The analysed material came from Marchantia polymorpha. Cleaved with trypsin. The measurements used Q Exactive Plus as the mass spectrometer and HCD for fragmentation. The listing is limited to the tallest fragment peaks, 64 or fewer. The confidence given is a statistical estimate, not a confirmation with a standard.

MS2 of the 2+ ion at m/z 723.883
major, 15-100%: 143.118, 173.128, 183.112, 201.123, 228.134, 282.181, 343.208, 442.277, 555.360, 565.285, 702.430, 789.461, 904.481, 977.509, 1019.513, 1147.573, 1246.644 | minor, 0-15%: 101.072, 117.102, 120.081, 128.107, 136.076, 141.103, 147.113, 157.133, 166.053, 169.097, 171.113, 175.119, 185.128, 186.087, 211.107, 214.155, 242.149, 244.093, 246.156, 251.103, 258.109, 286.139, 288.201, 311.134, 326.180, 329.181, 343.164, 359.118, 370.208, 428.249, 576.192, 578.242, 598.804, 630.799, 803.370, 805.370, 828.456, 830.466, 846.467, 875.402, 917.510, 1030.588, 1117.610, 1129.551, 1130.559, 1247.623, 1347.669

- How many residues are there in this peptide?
  A total of 13 residues.

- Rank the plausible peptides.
  VTVQDDSFIVPAR [0.99]

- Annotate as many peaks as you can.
  immonium Q 101.072
immonium F 120.081
int(PA-CO) 141.103
int(PA) 169.097
a2 173.128
y1 175.119
b2-H2O 183.112
b2 201.123
int(VQ) 228.134
int(QD) 244.093
y2 246.156
b3-H2O 282.181
y3-NH3 326.180
int(TVQ) 329.181
y3 343.208
int(QDD) 359.118
b4 428.249
y4 442.277
y5 555.360
y10-H2O^2+ 565.285
y6 702.430
y7 789.461
y8 904.481
y9 1019.513
y10-H2O 1129.551
y10 1147.573
y11 1246.644

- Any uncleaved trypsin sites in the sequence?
  None present.

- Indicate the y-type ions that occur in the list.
  y1, y2, y3, y4, y5, y6, y7, y8, y9, y10 and y11.

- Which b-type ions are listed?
  b2 and b4.

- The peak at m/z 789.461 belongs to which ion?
  At m/z 789.461: y7, corresponding to the last 7 residues (SFIVPAR), charge 1+.